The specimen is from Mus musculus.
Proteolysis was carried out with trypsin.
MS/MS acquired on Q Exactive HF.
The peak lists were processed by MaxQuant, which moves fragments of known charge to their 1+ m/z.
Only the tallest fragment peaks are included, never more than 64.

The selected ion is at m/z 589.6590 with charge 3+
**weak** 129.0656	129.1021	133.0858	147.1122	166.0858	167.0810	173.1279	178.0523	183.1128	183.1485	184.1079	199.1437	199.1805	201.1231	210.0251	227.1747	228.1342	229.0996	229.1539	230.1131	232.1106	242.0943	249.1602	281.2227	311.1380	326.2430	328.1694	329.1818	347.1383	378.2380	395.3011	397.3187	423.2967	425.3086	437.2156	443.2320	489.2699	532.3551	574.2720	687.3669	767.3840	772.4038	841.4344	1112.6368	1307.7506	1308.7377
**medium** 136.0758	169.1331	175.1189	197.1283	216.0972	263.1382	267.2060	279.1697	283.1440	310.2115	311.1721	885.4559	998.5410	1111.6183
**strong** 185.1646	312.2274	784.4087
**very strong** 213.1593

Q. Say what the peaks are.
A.
175.1189 y1 +R
437.2156 y3 +FD
574.2720 y4 +H
784.4087 y6 +PL
885.4559 y7 +T
443.2320 y7^2+
998.5410 y8 +L
1111.6183 y9 +I
1307.7506 y11 +PV
201.1231 b2 +IS
329.1818 b3 +Q
767.3840 y6-NH3
183.1128 b2-H2O
311.1721 b3-H2O
173.1279 a2
310.2115 int(PVI)
326.2430 int(VIL)
328.1694 int(MPV)
347.1383 int(SQM)
423.2967 int(PVIL)

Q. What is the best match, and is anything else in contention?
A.
#1 ISQMPVILTPLHFDR (confidence 99%)